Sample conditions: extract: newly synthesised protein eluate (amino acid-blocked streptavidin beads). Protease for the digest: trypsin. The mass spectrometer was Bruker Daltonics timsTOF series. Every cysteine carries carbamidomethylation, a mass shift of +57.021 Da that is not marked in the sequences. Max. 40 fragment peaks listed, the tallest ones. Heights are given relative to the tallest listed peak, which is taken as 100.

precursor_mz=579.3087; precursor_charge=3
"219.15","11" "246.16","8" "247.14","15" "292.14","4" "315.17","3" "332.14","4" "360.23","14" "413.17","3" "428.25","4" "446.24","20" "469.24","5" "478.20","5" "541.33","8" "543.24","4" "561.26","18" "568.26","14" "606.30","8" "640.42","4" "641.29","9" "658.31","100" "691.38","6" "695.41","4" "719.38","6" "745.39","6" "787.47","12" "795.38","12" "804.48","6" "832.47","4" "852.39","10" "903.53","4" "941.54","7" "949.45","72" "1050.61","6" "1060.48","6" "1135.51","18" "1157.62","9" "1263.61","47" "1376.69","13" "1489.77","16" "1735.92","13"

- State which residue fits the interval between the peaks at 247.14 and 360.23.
  The gap is 113.09, which matches leucine or isoleucine (L/I), residue mass 113.08.

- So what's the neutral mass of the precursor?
  1734.904 Da, from (m/z − 1.00728) × 3.

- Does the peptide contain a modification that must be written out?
  No, none.

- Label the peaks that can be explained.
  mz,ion
246.16,y2 +AR
446.24,y4 +AE
561.26,y5 +D
658.31,y6 +P
795.38,y7 +H
852.39,y8 +G
949.45,y9 +P
1135.51,y11 +GE
568.26,y11(2+)
1263.61,y12 +K
1376.69,y13 +L
1489.77,y14 +L
745.39,y14(2+)
247.14,b2 +FV
360.23,b3 +L
787.47,b7
941.54,b9 +PG
641.29,y6-NH3
1060.48,y10-H2O
640.42,b6-H2O
219.15,a2
292.14,internal-PGH
413.17,internal-PDAE

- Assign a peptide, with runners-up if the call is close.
  FVLLKGEPGHPDAEAR
Certainty: high